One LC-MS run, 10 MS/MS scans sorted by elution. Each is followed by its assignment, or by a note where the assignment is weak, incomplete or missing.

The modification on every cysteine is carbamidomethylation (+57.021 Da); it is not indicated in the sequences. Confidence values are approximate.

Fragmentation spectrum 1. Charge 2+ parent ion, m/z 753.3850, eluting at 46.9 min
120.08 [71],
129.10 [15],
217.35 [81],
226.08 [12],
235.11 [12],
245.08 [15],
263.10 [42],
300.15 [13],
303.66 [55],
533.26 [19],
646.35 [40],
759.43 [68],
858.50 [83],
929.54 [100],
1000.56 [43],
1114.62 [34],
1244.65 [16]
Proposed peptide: FDENAAVIIRDDK 99%
PTMs: none; Precursor error: +2.2 ppm; Explained intensity: 75%; From protein: Large ribosomal subunit protein uL14 (rplN, Q8DS23)
Annotation: immonium F 120.08 | y1-H2O 129.10 | a2 235.11 | internal DE 245.08 | b2 263.10 | y4 533.26 | y5 646.35 | y6 759.43 | y7 858.50 | y8 929.54 | y9 1000.56 | y10 1114.62

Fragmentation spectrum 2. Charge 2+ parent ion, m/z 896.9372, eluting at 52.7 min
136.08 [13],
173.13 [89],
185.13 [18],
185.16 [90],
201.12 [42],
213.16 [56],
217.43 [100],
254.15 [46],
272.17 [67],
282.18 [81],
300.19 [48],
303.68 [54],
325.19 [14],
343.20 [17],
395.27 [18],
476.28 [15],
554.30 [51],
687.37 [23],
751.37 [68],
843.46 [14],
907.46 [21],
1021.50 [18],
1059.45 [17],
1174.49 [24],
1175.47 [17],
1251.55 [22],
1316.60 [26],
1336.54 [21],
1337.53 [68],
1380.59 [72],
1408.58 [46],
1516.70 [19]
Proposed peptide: IVSIEDDNGVM[+15.9949]QDTIK 99%
PTMs: oxidation on M11; Precursor error: +2.1 ppm; Explained intensity: 46%; From protein: Nicotinate phosphoribosyltransferase (IGS65_005590, A0AAX1K0Z5)
Annotation: a2 185.16 | b2 213.16 | b3-H2O 282.18 | b3 300.19 | b4-H2O 395.27 | y4 476.28 | y6-CH4SO 687.37 | y6 751.37 | y8-CH4SO 843.46 | y8 907.46 | y9 1021.50 | y11 1251.55 | y12-CH4SO 1316.60 | y12 1380.59 | y14-CH4SO 1516.70

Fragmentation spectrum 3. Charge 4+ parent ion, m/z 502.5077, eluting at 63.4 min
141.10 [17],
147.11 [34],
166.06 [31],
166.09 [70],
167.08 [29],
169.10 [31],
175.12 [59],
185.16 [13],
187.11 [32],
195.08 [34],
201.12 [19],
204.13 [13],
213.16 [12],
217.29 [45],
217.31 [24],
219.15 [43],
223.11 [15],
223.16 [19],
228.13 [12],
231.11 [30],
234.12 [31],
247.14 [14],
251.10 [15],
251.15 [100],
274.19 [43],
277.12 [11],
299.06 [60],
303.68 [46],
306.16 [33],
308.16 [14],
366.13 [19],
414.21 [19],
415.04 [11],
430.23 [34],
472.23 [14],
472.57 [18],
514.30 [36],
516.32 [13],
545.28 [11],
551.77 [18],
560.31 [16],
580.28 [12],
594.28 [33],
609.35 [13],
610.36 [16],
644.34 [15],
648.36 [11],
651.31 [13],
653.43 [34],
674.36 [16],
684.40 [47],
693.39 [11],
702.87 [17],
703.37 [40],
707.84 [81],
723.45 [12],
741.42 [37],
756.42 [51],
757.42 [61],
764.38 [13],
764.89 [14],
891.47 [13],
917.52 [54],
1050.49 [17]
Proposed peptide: LHYIEEHQHINLVSQF 99%
PTMs: none; Precursor error: +0.3 ppm; Explained intensity: 23%; From protein: GIY-YIG nuclease family protein (IGS65_004890, A0AAX1JZ45)
Annotation: y1 166.09 | a2 223.16 | b2 251.15 | y2-NH3 277.12 | b3 414.21 | b11+++ 472.23 | b11+++ M+1 472.57 | b9++ 594.28 | b11++ 707.84 | b12++ 764.38 | b12++ M+1 764.89 | b8 1050.49

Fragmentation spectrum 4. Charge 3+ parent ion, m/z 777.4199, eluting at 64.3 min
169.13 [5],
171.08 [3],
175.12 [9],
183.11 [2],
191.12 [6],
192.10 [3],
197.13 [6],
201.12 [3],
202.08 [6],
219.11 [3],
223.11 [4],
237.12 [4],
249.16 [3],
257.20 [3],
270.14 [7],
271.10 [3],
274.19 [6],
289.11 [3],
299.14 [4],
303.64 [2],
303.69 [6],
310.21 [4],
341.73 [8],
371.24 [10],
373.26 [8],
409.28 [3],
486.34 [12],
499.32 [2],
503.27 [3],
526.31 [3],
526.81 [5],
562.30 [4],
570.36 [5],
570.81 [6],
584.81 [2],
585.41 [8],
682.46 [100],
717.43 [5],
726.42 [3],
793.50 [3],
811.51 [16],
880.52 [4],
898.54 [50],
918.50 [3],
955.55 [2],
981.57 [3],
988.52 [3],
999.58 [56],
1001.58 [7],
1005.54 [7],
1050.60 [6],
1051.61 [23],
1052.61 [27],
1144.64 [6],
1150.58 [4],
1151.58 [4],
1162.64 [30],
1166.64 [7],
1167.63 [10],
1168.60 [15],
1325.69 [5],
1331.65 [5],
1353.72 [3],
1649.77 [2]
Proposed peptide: KKEIAFSNSYYTSEPVLVVR 99%
PTMs: none; Precursor error: +2.6 ppm; Explained intensity: 72%; From protein: ABC transporter substrate-binding protein/permease (IGS65_006610, A0AAX1K1S9)
Annotation: internal PV-CO 169.13 | y1 175.12 | internal AF-CO 191.12 | internal PV 197.13 | internal SN 202.08 | internal AF 219.11 | b2 257.20 | internal SNS-H2O 271.10 | y2 274.19 | internal SNS 289.11 | internal PVL 310.21 | y6++ 341.73 | y3 373.26 | internal PVLV 409.28 | y4 486.34 | b4 499.32 | b9++ 503.27 | b5 570.36 | b10++ 584.81 | y5 585.41 | y6 682.46 | b6 717.43 | y7-H2O 793.50 | y7 811.51 | y8-H2O 880.52 | y8 898.54 | b8 918.50 | y9-H2O 981.57 | b9-NH3 988.52 | y9 999.58 | b9 1005.54 | y10-H2O 1144.64 | b10-H2O 1150.58 | b10-NH3 1151.58 | y10 1162.64 | b10 1168.60 | b11 1331.65

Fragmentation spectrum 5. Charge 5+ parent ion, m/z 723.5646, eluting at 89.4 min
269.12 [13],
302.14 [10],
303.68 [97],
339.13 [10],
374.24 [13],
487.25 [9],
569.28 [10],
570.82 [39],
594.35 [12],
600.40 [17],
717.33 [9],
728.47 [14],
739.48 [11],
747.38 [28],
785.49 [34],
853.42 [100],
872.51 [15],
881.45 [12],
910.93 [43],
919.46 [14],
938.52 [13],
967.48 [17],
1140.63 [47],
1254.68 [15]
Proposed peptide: TVTSQNENGETISTNAIQTDAAINPGNSGGALINIK 60%; else something unlisted 40%
Annotation: internal NPG 269.12 | y3 374.24 | y12++ 570.82 | y5 600.40 | y7 728.47 | y8 785.49 | y9 872.51 | y12 1140.63 | y13 1254.68

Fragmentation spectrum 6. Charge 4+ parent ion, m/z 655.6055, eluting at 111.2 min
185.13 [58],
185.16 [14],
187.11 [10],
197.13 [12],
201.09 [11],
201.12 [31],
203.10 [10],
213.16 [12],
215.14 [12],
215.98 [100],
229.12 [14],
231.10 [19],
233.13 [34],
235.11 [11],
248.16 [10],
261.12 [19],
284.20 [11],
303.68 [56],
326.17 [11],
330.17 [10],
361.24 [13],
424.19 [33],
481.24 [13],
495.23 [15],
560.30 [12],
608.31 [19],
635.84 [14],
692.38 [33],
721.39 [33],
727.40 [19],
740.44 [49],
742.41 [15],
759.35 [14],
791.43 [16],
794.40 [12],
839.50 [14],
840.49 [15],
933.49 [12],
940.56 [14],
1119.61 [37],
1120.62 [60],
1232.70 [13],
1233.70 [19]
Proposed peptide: VSPYYALLTEVLDNTTVGHGKLTK 90%
PTMs: none; Precursor error: -1.0 ppm; Explained intensity: 19%
Annotation: b2 187.11 | y2 248.16 | y3 361.24 | y12++ 635.84 | y13++ 692.38 | y7 740.44 | b22+++ 791.43 | b7 794.40 | y8 839.50 | y9 940.56

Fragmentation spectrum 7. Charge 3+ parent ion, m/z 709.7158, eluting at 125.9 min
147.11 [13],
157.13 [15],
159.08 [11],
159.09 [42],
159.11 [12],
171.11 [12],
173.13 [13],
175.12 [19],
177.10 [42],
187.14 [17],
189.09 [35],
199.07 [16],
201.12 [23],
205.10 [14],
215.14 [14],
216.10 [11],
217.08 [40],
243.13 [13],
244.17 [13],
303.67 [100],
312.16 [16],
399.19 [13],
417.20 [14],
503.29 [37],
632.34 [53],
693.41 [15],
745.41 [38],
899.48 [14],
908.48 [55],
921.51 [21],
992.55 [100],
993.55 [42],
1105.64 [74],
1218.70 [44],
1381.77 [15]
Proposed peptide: DTLSVETYLLAEVQKVYR 99%
PTMs: none; Precursor error: -0.2 ppm; Explained intensity: 49%; From protein: DNA-directed RNA polymerase subunit beta' (rpoC, Q8DS47)
Annotation: internal LS-CO 173.13 | y1 175.12 | internal TL-CO 187.14 | a2 189.09 | b2-H2O 199.07 | internal LS 201.12 | internal TL 215.14 | b2 217.08 | b3-H2O 312.16 | b4-H2O 399.19 | b4 417.20 | y5 693.41 | y15++ 899.48 | y7 921.51 | y8 992.55 | y9 1105.64 | y10 1218.70 | y11 1381.77

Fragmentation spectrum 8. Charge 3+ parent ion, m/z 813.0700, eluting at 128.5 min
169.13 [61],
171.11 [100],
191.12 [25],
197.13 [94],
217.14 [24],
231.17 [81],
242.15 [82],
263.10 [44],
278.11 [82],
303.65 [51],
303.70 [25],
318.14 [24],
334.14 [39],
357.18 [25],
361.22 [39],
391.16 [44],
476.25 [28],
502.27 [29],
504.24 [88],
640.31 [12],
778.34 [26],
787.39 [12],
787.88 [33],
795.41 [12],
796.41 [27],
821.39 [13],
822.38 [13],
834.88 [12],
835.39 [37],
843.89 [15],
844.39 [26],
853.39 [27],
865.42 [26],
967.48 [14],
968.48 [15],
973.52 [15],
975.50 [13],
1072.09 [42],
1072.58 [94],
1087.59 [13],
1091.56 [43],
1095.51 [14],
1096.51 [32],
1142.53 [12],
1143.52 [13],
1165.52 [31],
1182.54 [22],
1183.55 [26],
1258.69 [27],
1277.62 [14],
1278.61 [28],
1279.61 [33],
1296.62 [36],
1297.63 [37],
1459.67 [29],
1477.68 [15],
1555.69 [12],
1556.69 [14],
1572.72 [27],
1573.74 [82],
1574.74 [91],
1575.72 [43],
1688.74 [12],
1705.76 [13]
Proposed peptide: LGAFDPGYINLHGNESLYNMLV 90%
PTMs: none; Precursor error: +4.0 ppm; Explained intensity: 22%; From protein: L-threonine dehydratase (ilvA, A0AAX1K1M0)
Annotation: b2 171.11 | y2 231.17 | b3 242.15 | internal PGY 318.14 | internal AFD 334.14 | y4 476.25 | b5 504.24 | b7-H2O 640.31 | b16-NH3++ 834.88 | y17++ 967.48

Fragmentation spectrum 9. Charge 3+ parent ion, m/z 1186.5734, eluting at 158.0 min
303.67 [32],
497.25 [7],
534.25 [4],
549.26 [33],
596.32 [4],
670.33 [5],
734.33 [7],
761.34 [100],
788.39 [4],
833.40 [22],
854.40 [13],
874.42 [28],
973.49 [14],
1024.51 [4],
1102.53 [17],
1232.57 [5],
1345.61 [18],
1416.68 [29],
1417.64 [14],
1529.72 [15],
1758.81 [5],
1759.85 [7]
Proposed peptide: GLAYEAEVPVNWVEELGTAIANEEVLPDGTSER 90%
PTMs: none; Precursor error: -6.3 ppm; Explained intensity: 78%; From protein: Leucine--tRNA ligase (leuS, Q8DS85)
Annotation: internal PVNW 497.25 | b5 534.25 | y5 549.26 | internal PVNWV 596.32 | b7 734.33 | y7 761.34 | b8 833.40 | y8 874.42 | y9 973.49 | y10 1102.53 | y12 1345.61 | y13 1416.68 | y14 1529.72 | y17 1758.81

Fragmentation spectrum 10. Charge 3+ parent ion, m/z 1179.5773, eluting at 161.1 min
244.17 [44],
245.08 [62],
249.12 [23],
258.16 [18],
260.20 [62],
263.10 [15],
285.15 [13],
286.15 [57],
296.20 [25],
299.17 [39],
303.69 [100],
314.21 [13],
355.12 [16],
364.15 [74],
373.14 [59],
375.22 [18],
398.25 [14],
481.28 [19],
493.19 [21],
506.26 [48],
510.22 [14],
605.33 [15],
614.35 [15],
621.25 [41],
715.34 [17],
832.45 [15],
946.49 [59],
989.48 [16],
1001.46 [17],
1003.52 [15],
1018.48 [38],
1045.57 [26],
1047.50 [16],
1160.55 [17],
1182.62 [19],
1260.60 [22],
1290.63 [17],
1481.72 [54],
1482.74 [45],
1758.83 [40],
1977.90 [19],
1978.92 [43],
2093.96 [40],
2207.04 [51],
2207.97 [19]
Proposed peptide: TFDEQVANLVTILDGYFEGGGQHVNLNVMDLK 90%
PTMs: none; Precursor error: -5.4 ppm; Explained intensity: 46%; From protein: Formate acetyltransferase (pfl, Q59934)
Annotation: b2 249.12 | y2 260.20 | internal VAN 285.15 | internal LVT-H2O 296.20 | internal QVA 299.17 | internal LVT 314.21 | internal DEQ-H2O 355.12 | b3 364.15 | internal DEQ 373.14 | y3 375.22 | b4 493.19 | y4 506.26 | y5 605.33 | b5 621.25 | y7 832.45 | y8 946.49 | y18++ 989.48 | b9-NH3 1001.46 | b9 1018.48 | y9 1045.57 | y10 1182.62

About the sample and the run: Biological source: Streptococcus mutans serotype C. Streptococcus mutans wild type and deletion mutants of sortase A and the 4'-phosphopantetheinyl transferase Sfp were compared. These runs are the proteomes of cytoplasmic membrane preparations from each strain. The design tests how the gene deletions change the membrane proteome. Sample details: material: cytoplasmic membrane; medium: Terleckyj defined medium; genotype: wild type. Proteins were subjected to digestion with trypsin. Instrument of acquisition: Q Exactive HF.